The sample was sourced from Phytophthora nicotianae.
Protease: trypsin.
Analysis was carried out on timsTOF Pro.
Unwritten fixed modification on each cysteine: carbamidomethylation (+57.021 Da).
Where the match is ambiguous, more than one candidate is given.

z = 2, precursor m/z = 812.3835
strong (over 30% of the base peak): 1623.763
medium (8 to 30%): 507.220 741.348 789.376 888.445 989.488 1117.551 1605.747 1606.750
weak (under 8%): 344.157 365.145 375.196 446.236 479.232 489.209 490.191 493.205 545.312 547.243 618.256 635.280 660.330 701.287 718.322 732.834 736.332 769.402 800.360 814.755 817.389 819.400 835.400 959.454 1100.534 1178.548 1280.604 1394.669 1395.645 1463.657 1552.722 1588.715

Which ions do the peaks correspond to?
y3 = 375.196; y4 = 446.236; y5 = 545.312; y6 = 660.330; y7 = 789.376; y8 = 888.445; y9 = 989.488; y10 = 1117.551; y11 = 1280.604; y12 = 1394.669; y13++ = 741.348; y14 = 1552.722; b4 = 344.157; b5 = 507.220; b6 = 635.280; b7 = 736.332; b8 = 835.400; b11 = 1178.548; y10-NH3 = 1100.534; y13-H2O = 1463.657; y13-NH3++ = 732.834; b5-H2O = 489.209; b5-NH3 = 490.191; b6-NH3 = 618.256; b7-H2O = 718.322; b8-H2O = 817.389; precursor = 1623.763; internal-SNY = 365.145; internal-SNYQ = 493.205

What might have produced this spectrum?
AASNYQTVEDVAAER
Match confidence: very strong, 99%

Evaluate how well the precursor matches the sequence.
Against the calculated m/z of 812.3841, the error is -0.7 ppm.

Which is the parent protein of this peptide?
1,3-beta-glucan synthase (L914_12187, W2N2I9), residues 25 to 39; number of other genes with the same peptide: 2.